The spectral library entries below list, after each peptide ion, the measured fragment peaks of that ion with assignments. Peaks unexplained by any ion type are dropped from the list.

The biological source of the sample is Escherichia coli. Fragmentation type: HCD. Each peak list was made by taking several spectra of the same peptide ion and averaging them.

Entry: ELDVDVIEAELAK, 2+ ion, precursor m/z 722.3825
185.165 ... 330 "VI-CO internal"
200.139 ... 372 "y2-H2O"
201.123 ... 81 "y2-NH3"
213.160 ... 249 "VI internal"
215.139 ... 999 "a2"
218.150 ... 250 "y2"
225.123 ... 453 "b2-H2O"
229.118 ... 88 "LD internal"
243.133 ... 300 "b2"
331.233 ... 175 "y3"
340.150 ... 513 "b3-H2O"
358.161 ... 244 "b3"
439.216 ... 146 "b4-H2O"
457.230 ... 105 "b4"
460.278 ... 104 "y4"
531.314 ... 262 "y5"
554.245 ... 174 "b5-H2O"
660.357 ... 291 "y6"
671.326 ... 55 "b6"
773.440 ... 505 "y7"
872.510 ... 251 "y8"
987.535 ... 662 "y9"
1086.605 ... 166 "y10"
1201.630 ... 317 "y11"
Assignment confidence: 0.99

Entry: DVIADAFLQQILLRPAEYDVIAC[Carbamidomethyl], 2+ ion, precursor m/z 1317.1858
120.081 ... 250 "immonium F"
169.097 ... 207 "PA internal"
179.049 ... 901 "y1"
185.129 ... 202 "IA internal"
187.108 ... 636 "a2"
215.103 ... 999 "b2"
250.086 ... 631 "y2"
258.109 ... 247 "ADA internal"
298.140 ... 333 "PAE internal"
300.156 ... 584 "IAD internal"
328.187 ... 733 "b3"
334.141 ... 273 "DAF internal"
399.225 ... 323 "b4"
514.251 ... 403 "b5"
576.231 ... 644 "PAEYD internal"
585.288 ... 653 "b6"
675.302 ... 240 "PAEYDV internal"
1193.564 ... 493 "y10"
1306.656 ... 292 "y11"
1327.712 ... 353 "b12"
1419.736 ... 406 "y12"
1440.797 ... 268 "b13"
1532.829 ... 267 "y13"
1596.915 ... 399 "b14"
1660.888 ... 263 "y14"
1788.943 ... 285 "y15"
Assignment confidence: 0.99

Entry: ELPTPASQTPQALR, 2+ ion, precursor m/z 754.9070
141.102 ... 190 "PA-CO internal"
169.097 ... 238 "PA internal"
175.119 ... 249 "y1"
183.149 ... 62 "LP-CO internal"
211.144 ... 51 "LP internal"
215.139 ... 362 "a2"
225.123 ... 48 "b2-H2O"
226.119 ... 106 "PQ internal"
243.134 ... 134 "b2"
256.129 ... 84 "PAS internal"
288.203 ... 51 "y2"
322.179 ... 43 "b3-H2O"
340.188 ... 37 "b3"
359.240 ... 47 "y3"
367.198 ... 53 "PTPA internal"
384.188 ... 64 "PASQ internal"
423.224 ... 48 "b4-H2O"
441.744 ... 44 "y8-H2O 2+"
525.788 ... 192 "y10-H2O 2+"
534.794 ... 999 "y10 2+"
584.353 ... 415 "y5"
624.839 ... 74 "y12-H2O 2+"
633.844 ... 154 "y12 2+"
685.400 ... 227 "y6"
813.460 ... 143 "y7"
900.490 ... 440 "y8"
971.527 ... 201 "y9"
1068.580 ... 989 "y10"
1169.628 ... 92 "y11"
1266.680 ... 177 "y12"
Assignment confidence: 0.99